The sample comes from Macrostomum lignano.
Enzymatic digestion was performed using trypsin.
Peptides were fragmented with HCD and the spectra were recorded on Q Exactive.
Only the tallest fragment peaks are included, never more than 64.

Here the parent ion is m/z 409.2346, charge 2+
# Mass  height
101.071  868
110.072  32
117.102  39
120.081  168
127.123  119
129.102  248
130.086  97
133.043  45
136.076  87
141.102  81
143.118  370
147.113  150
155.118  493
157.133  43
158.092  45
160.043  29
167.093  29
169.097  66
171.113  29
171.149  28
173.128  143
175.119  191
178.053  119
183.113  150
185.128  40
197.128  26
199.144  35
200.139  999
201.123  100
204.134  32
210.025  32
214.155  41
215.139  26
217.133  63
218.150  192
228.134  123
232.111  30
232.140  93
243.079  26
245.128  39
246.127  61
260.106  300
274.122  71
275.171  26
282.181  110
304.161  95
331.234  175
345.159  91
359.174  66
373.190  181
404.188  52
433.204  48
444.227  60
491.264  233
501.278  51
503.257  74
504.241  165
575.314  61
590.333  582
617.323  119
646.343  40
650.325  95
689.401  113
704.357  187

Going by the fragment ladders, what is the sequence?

The precursor is at m/z 409.2346, its charge is 2+, and its neutral mass is 816.455 Da.

Start at 19.018 (water plus a proton) and follow the y series from the C-terminus:
y1 147.113: +128.095 = K
y2 218.150: +71.037 = A
y3 331.234: +113.084 = L/I
y4 491.264: +160.030 = C(+57.02)
y5 590.333: +99.069 = V
y6 689.401: +99.068 = V
Delta mass, final y ion to intact peptide (MH+): 128.06 = A with the terminal +57.02

The peptide [+57.0215]-AVVC[+57.0215]LAK is the match, with a theoretical mass of 816.453 Da. Note that the steps do not separate L from I.

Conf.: highly likely, 85%
Peak assignments: 147.113: y1 | 218.150: y2 | 331.234: y3 | 491.264: y4 | 590.333: y5 | 689.401: y6 | 228.134: b2 | 129.102: y1-H2O | 130.086: y1-NH3 | 201.123: y2-NH3 | 101.071: a1 | 200.139: a2 | 157.133: int(LA-CO) | 171.149: int(VV-CO) | 185.128: int(LA) | 199.144: int(VV) | 232.111: int(VC[+57.0215]-CO) | 246.127: int(C[+57.0215]L-CO) | 260.106: int(VC[+57.0215]) | 274.122: int(C[+57.0215]L) | 345.159: int(C[+57.0215]LA) | 359.174: int(VVC[+57.0215]) | 373.190: int(VC[+57.0215]L) | 444.227: int(VC[+57.0215]LA) | 133.043: Imm-C(cam)